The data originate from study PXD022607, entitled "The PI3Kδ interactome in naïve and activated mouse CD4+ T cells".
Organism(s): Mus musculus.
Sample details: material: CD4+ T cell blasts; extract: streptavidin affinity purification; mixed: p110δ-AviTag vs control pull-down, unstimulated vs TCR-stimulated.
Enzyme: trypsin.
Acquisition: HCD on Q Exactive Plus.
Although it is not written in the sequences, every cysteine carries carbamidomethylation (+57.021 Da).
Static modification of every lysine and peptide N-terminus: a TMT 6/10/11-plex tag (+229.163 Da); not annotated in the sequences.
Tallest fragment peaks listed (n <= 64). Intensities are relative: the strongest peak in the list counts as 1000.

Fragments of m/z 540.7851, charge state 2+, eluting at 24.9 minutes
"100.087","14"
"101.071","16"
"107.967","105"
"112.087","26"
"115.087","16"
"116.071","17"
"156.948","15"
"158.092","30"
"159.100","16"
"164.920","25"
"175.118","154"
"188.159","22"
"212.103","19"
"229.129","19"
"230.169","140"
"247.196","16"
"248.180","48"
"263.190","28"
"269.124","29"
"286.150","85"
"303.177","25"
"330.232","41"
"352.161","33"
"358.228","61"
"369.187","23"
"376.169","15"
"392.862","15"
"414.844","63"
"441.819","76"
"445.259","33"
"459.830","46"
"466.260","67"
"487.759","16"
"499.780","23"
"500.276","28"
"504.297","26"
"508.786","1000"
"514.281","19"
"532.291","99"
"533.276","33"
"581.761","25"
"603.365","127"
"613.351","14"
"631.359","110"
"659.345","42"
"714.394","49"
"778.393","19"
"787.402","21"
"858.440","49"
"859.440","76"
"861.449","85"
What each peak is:
175.118 y1+
303.177 y2+
358.228 b1+
445.259 b2+
532.291 b3+
631.359 b4+
778.393 b5+
158.092 y1-NH3+
286.150 y2-NH3+
659.345 y6-CH4SO+
514.281 b3-H2O+
613.351 b4-H2O+
714.394 b5-CH4SO+
330.232 a1+
504.297 a3+
603.365 a4+
508.786 p-CH4SO++
101.071 imm. Q
112.087 imm. R-NH3
230.169 cleaved tag
What it could be: {"QSSVM(ox)QR": "99%"}
Monoisotopic mass: 1079.5596 Da
Mass error: -3.7 ppm
Share of listed intensity explained: 66%
Bonds covered: 6 of 6
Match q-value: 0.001
Protein match: Nuclear pore complex protein Nup160 (Nup160, Q9Z0W3)
Protein positions: 225-231